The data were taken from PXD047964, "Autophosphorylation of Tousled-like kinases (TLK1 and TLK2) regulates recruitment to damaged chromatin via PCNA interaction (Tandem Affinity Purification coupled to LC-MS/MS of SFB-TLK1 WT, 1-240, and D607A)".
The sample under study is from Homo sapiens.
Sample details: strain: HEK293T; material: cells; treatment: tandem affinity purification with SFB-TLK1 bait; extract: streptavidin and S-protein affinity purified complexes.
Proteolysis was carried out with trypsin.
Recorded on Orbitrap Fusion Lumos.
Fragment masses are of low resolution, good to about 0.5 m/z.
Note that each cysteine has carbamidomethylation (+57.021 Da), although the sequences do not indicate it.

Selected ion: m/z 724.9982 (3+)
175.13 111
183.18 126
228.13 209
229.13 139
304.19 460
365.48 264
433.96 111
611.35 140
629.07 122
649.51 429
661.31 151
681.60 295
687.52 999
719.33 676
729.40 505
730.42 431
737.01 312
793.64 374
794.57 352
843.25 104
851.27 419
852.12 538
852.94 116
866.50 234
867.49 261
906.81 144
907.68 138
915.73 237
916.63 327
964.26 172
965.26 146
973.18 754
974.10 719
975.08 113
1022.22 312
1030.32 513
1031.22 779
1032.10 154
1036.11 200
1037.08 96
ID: IN(deam)NEDNSQFKDHPTLN(deam)ER
Conf.: uncertain
Alternatives: INN(deam)EDNSQFKDHPTLN(deam)ER, outside chance; INNEDN(deam)SQFKDHPTLN(deam)ER, outside chance
The fragments leave the site open.
Protein: Serine/threonine-protein kinase tousled-like 1 (TLK1, Q9UKI8)
Position in protein: 438-455
Species: Homo sapiens
Explained peaks, taking the likeliest candidate: 175.13 (y1); 304.19 (y2); 611.35 (y15(3+)); 687.52 (y17(3+)); 719.33 (parent-H2O(3+)); 737.01 (y12(2+)); 793.64 (y13(2+)); 851.27 (y14(2+)); 867.49 (y7); 973.18 (y16(2+)); 1030.32 (y17(2+))